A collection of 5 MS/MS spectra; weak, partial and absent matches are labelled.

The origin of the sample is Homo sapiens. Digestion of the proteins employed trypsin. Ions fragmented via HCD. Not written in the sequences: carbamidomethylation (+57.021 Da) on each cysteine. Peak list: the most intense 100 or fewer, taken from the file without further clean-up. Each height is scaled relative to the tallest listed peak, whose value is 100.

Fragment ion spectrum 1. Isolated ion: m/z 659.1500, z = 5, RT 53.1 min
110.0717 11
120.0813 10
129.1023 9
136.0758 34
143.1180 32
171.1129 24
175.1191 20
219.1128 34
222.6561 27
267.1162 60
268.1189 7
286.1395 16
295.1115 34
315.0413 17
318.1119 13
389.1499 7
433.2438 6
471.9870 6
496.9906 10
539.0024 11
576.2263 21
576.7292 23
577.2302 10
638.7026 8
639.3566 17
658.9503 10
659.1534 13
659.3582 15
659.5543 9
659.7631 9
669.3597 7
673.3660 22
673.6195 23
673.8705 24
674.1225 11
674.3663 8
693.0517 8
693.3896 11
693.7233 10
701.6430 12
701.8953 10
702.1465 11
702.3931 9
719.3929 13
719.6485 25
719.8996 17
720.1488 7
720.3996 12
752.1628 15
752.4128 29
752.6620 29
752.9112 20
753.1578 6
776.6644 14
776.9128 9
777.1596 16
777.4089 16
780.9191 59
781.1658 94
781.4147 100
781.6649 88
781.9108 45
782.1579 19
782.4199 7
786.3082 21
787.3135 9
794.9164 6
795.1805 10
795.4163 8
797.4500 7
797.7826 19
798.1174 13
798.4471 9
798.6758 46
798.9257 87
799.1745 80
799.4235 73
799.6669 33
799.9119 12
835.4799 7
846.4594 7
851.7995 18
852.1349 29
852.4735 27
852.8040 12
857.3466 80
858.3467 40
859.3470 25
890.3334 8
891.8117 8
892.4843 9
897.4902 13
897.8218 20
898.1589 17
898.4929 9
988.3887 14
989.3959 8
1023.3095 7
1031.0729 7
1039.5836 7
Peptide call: VADMALHYAN(+0.98)KYNIMLVRLNSKWDLRR (confidence 0.60); VADMALHYANKYNIMLVRLNSKWDLRR as its M+1 isotope (confidence 0.15); VADMALHYANKYN(+0.98)IMLVRLNSKWDLRR (confidence 0.10); VADMALHYANKYNIMLVRLN(+0.98)SKWDLRR (confidence 0.05)
From protein: T-complex protein 1 subunit theta (CCT8, P50990)
Observed mass: 3290.714 Da
Explained peaks for the leading candidate: 136.0758: immonium Y | 143.1180: a_2 | 222.6561: y_3^2+ | 171.1129: b_2 | 175.1191: y_1 | 797.7826: y_19^3+ | 286.1395: b_3 | 659.3582: precursor^5+ 13C | 659.1534: precursor^5+ | 798.1174: y_19^3+ 13C | 110.0717: immonium H | 693.3896: y_16^3+ 13C | 693.7233: y_16^3+ 13C2 | 798.4471: y_19^3+ 13C2 | 659.5543: precursor^5+ 13C2 | 638.7026: y_15^3+ | 693.0517: y_16^3+ | 835.4799: y_13-NH3^2+

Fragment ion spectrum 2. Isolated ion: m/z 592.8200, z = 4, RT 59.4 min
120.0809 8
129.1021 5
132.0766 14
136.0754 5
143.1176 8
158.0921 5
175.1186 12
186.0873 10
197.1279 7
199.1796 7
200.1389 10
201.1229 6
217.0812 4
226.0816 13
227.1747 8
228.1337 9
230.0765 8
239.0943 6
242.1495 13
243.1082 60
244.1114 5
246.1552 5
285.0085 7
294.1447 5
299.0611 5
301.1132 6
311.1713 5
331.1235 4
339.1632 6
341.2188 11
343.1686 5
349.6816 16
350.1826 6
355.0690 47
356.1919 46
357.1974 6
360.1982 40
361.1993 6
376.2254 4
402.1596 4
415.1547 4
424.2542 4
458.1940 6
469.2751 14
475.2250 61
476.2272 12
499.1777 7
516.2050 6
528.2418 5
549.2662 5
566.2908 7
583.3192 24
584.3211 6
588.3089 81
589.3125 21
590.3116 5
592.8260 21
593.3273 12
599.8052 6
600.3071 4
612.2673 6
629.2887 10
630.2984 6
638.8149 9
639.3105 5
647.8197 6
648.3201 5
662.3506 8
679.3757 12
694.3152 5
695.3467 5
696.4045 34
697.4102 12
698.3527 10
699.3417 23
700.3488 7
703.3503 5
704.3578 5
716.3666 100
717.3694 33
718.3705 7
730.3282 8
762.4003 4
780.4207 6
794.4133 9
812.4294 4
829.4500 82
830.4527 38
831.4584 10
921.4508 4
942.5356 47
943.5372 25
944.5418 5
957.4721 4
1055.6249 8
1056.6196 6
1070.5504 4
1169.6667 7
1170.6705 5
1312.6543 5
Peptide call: NQILNLTTDNANILLQIDNAR as its M+1 isotope (confidence 0.90)
Explained intensity: 77%
From protein: Keratin, type I cytoskeletal 10 (KRT10, P13645)
Observed mass: 2367.251 Da (M+1 peak)
Explained peaks: 716.3666: y_6 | 829.4500: y_7 | 588.3089: y_5 | 475.2250: y_4 | 243.1082: b_2 | 942.5356: y_8 | 356.1919: b_3 | 360.1982: y_3 | 830.4527: y_7 13C | 696.4045: b_6 | 717.3694: y_6 13C | 943.5372: y_8 13C | 583.3192: b_5 | 699.3417: y_6-NH3 | 589.3125: y_5 13C | 349.6816: y_6-H2O^2+ | 469.2751: b_4 | 226.0816: b_2-NH3 | 242.1495: int QI | 679.3757: b_6-NH3 | 476.2272: y_4 13C | 175.1186: y_1 | 697.4102: b_6 13C | 341.2188: int ILN | 186.0873: int NA | 831.4584: y_7 13C2 | 200.1389: int LN-CO | 698.3527: y_6-H2O | 228.1337: int LN | 227.1747: int IL | 230.0765: int DN | 1055.6249: y_9 | 566.2908: b_5-NH3 | 718.3705: y_6 13C2 | 199.1796: int IL-CO | 700.3488: y_6-NH3 13C | 1169.6667: y_10 | 339.1632: b_3-NH3 | 350.1826: y_6-H2O^2+ 13C | 1056.6196: y_9 13C | 357.1974: b_3 13C | 361.1993: y_3 13C | 458.1940: y_4-NH3 | 584.3211: b_5 13C | 301.1132: int DNA | 780.4207: b_7-NH3 | 1170.6705: y_10 13C | 343.1686: y_3-NH3 | 158.0921: y_1-NH3 | 1312.6543: b_12 | 246.1552: y_2 | 244.1114: b_2 13C | 944.5418: y_8 13C2 | 590.3116: y_5 13C2 | 331.1235: int TDN | 402.1596: int TDNA | 217.0812: int TD | 812.4294: y_7-NH3 | 415.1547: int DNAN

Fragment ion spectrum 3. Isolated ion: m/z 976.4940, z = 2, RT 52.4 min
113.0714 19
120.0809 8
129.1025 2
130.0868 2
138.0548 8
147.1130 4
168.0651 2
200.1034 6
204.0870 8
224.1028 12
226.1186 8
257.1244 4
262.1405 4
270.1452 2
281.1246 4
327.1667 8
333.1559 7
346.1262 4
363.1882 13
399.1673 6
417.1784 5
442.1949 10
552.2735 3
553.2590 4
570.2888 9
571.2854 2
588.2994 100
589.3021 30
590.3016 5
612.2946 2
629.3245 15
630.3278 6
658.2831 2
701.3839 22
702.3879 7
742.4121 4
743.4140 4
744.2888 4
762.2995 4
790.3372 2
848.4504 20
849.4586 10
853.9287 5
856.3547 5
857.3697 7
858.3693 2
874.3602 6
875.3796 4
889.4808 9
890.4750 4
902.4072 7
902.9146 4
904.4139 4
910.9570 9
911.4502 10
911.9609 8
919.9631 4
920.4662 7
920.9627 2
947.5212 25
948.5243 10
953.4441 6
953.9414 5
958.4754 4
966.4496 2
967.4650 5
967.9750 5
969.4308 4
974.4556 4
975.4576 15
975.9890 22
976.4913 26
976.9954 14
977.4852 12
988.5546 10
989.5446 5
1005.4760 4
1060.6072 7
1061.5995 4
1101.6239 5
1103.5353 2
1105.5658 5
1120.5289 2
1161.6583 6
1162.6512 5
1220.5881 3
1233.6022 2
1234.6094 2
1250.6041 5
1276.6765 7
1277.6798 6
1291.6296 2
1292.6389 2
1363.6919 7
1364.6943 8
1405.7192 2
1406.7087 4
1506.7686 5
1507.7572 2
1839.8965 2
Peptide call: (+42.01)-AQGFTEDTIVFLPQTDK (confidence 0.90)
Explained intensity: 55%
From protein: Prostaglandin-H2 D-isomerase (PTGDS, P41222)
Observed mass: 1950.973 Da
Explained peaks: 588.2994: y_5 | 589.3021: y_5 13C | 976.4913: precursor^2+ | 947.5212: y_8 | 701.3839: y_6 | 848.4504: y_7 | 976.9954: precursor^2+ 13C | 363.1882: y_3 | 224.1028: b_2-H2O | 948.5243: y_8 13C | 849.4586: y_7 13C | 442.1949: int PQTD | 570.2888: y_5-H2O | 910.9570: y_16-H2O^2+ | 120.0809: immonium F | 327.1667: int PQT | 226.1186: int PQ | 1060.6072: y_9 | 702.3879: y_6 13C | 920.4662: y_16^2+ 13C | 1276.6765: y_11 | 333.1559: int QGF | 874.3602: b_8-H2O | 1277.6798: y_11 13C | 1161.6583: y_10 | 1506.7686: y_13 | 590.3016: y_5 13C2 | 281.1246: b_3-H2O | 919.9631: y_16^2+ | 147.1130: y_1 | 346.1262: int TED | 262.1405: y_2 | 129.1025: y_1-H2O | 1405.7192: y_12 | 130.0868: y_1-NH3 | 920.9627: y_16^2+ 13C2 | 658.2831: b_6-H2O

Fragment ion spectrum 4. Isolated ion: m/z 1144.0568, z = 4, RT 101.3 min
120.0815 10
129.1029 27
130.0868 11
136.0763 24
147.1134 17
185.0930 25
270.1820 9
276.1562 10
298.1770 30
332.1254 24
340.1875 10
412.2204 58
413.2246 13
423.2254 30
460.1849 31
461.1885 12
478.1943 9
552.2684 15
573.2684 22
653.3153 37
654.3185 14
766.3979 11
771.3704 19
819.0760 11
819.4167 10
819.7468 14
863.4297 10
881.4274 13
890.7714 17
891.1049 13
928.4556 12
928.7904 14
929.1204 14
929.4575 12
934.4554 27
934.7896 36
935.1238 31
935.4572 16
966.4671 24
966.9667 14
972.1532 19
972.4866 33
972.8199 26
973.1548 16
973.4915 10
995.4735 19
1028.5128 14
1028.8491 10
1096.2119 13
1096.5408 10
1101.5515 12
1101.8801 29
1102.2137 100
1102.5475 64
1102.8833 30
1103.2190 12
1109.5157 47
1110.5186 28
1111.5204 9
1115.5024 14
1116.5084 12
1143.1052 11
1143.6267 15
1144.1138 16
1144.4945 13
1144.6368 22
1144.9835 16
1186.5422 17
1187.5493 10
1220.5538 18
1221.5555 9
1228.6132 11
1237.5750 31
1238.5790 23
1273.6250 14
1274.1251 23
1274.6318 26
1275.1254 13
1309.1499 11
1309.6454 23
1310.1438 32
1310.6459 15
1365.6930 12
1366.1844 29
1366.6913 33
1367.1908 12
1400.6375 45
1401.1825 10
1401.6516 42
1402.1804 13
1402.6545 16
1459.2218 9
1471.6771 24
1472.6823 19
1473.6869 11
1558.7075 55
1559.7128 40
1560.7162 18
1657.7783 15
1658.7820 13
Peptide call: (+42.01)-SGINPFDSQEAKPYKNDPEILAMTNLVSAYQNNDITEFEK (confidence 0.80)
Observed mass: 4572.198 Da
Explained peaks: 1558.7075: y_13 | 1109.5157: y_9 | 1400.6375: y_11 | 1401.6516: y_11 13C | 1559.7128: y_13 13C | 653.3153: y_5 | 1237.5750: y_10 | 423.2254: y_3 | 1110.5186: y_9 13C | 129.1029: y_1-H2O | 136.0763: immonium Y | 1471.6771: y_12 | 1238.5790: y_10 13C | 1472.6823: y_12 13C | 995.4735: y_8 | 1560.7162: y_13 13C2 | 1220.5538: y_10-NH3 | 147.1134: y_1 | 1402.6545: y_11 13C2 | 552.2684: y_4 | 1657.7783: y_14 | 654.3185: y_5 13C | 1658.7820: y_14 13C | 1402.1804: b_25^2+ | 881.4274: y_7 | 130.0868: y_1-NH3 | 766.3979: y_6 | 1473.6869: y_12 13C2 | 340.1875: int PEI | 276.1562: y_2 | 120.0815: immonium F | 1221.5555: y_10-NH3 13C | 478.1943: int FDSQ | 1111.5204: y_9 13C2

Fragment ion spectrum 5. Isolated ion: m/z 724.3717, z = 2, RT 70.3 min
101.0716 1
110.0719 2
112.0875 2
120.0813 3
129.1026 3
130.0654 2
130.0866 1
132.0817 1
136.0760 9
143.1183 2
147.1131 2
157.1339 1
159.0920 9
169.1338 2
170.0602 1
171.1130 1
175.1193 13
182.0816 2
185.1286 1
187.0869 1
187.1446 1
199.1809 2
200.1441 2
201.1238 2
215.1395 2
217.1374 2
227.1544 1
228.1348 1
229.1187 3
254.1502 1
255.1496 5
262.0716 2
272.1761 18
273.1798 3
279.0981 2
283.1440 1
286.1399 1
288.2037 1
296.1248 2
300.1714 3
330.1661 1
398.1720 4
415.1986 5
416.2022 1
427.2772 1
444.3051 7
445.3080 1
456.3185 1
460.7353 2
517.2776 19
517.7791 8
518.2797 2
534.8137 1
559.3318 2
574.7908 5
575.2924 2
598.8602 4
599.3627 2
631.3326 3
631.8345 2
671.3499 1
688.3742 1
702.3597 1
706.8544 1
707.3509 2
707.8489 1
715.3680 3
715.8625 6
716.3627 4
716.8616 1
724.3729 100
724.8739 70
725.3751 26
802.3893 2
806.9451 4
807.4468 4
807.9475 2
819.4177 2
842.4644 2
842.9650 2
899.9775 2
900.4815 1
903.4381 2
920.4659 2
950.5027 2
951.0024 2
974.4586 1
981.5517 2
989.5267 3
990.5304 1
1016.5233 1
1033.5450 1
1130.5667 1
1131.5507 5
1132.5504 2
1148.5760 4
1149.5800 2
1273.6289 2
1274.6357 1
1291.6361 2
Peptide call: WIDLTMEDIRR (confidence 0.99)
Explained intensity: 77%
From protein: Phosphatidylinositol transfer protein beta isoform (PITPNB, P48739)
Observed mass: 1446.729 Da
Explained peaks: 724.3729: precursor^2+ | 724.8739: precursor^2+ 13C | 725.3751: precursor^2+ 13C2 | 517.2776: y_8^2+ | 272.1761: a_2 | 175.1193: y_1 | 159.0920: immonium W | 517.7791: y_8^2+ 13C | 444.3051: y_3 | 715.8625: precursor-NH3^2+ | 415.1986: b_3 | 574.7908: y_9^2+ | 1131.5507: y_9-NH3 | 1148.5760: y_9 | 716.3627: precursor-NH3^2+ 13C | 300.1714: b_2 | 715.3680: precursor-H2O^2+ | 631.3326: y_10^2+ | 229.1187: int ID | 273.1798: a_2 13C | 920.4659: y_7 | 903.4381: y_7-NH3 | 559.3318: y_4 | 1132.5504: y_9-NH3 13C | 575.2924: y_9^2+ 13C | 518.2797: y_8^2+ 13C2 | 201.1238: int ID-CO | 1273.6289: b_10 | 1149.5800: y_9 13C | 631.8345: y_10^2+ 13C | 112.0875: immonium R-NH3 | 819.4177: y_6 | 460.7353: y_7^2+ | 802.3893: y_6-NH3 | 215.1395: int LT | 716.8616: precursor-NH3^2+ 13C2 | 1130.5667: y_9-H2O | 445.3080: y_3 13C | 671.3499: y_5-NH3 | 1274.6357: b_10 13C | 187.1446: int LT-CO | 416.2022: b_3 13C | 1033.5450: y_8 | 330.1661: int DLT | 1016.5233: y_8-NH3 | 688.3742: y_5 | 427.2772: y_3-NH3